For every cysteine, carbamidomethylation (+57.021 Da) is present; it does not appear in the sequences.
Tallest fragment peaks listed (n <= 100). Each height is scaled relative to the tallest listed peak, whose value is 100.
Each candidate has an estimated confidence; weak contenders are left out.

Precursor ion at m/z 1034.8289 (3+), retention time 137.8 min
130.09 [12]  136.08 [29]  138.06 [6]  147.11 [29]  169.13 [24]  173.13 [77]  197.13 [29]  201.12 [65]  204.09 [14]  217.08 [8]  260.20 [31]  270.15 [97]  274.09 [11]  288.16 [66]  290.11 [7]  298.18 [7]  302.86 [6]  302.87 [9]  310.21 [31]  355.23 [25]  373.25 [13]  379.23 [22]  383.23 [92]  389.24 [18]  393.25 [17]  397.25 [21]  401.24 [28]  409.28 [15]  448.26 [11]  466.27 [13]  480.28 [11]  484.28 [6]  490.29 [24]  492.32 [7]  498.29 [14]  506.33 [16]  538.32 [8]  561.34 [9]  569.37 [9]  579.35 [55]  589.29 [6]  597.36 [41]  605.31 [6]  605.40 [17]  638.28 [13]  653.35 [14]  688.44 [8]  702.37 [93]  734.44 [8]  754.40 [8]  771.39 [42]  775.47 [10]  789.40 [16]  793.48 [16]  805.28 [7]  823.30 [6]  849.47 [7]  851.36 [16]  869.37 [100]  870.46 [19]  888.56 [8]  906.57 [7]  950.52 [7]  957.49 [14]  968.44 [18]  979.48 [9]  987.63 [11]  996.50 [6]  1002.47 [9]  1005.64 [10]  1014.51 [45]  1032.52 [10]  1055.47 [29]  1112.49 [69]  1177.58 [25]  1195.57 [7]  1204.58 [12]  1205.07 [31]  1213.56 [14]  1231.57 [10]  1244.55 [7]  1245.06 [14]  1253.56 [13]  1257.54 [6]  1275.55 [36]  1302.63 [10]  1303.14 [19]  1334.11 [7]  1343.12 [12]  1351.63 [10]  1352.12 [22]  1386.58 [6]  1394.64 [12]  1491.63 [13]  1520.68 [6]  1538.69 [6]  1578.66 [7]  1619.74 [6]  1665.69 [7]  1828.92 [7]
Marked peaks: 130.09: y1-NH3; 136.08: imm(Y); 147.11: y1; 169.13: int(PV-CO); 173.13: a2; 197.13: int(PV); 201.12: b2; 217.08: int(DT); 260.20: y2; 270.15: b3-H2O; 288.16: b3; 298.18: int(SLP); 310.21: int(LPV); 373.25: a4; 383.23: b4-H2O; 389.24: y3; 393.25: int(PVPV); 397.25: int(SLPV); 401.24: b4; 409.28: int(VPVL); 480.28: b5-H2O; 490.29: y4; 498.29: b5; 506.33: int(PVPVL); 538.32: int(PVLVE); 569.37: a6; 579.35: b6-H2O; 589.29: y11-H3PO4(2+); 597.36: b6; 605.31: y5; 605.40: int(PVPVLV); 638.28: y11(2+); 653.35: int(PVLVED); 702.37: y6; 771.39: y7-H3PO4; 775.47: b8-H2O; 793.48: b8; 851.36: y7-H2O; 869.37: y7; 870.46: y8-H3PO4; 888.56: b9-H2O; 906.57: b9; 957.49: y9-H3PO4; 968.44: y8; 987.63: b10-H2O; 1005.64: b10; 1014.51: y10-H3PO4; 1055.47: y9; 1112.49: y10; 1177.58: y11-H3PO4; 1204.58: y23-H3PO4(2+); 1205.07: y23-H3PO4(2+)+i; 1244.55: y23-H2O(2+); 1245.06: y23-NH3(2+); 1253.56: y23(2+); 1257.54: y11-H2O; 1275.55: y11; 1302.63: y25-H3PO4(2+); 1303.14: y25-H3PO4(2+)+i; 1343.12: y25-NH3(2+); 1351.63: y25(2+); 1352.12: y25(2+)+i; 1386.58: y12-H2O; 1491.63: y13; 1578.66: y14; 1665.69: y15
Suggested sequence: SISLPVPVLVEDTSSSSEYGSVS(ph)PDTELK - 99%
Mods: phosphorylation on S23
Formula: C131H213N30O54P
Calculated mass: 3101.4581 Da
Mass error: +2.2 ppm
Matched intensity: 84%
Bonds covered: 22 of 28
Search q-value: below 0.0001
Protein: Mitogen-activated protein kinase kinase kinase 5 (MAP3K5, Q99683)
Protein's organism: Homo sapiens
Precursor neutral mass: 3101.465 Da

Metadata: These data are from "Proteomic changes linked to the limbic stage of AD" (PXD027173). Sample source (organism): Homo sapiens. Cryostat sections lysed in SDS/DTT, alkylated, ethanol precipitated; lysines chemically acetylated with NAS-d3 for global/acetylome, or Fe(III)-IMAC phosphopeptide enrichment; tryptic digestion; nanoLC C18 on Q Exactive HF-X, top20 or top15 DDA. Sample conditions: material: brain tissue, entorhinal cortex; clinical group: Alzheimer's disease (Braak stage III-IV); extract: Fe(III)-IMAC phosphopeptide enrichment. Proteins were cut into peptides with trypsin. Fragmentation = HCD.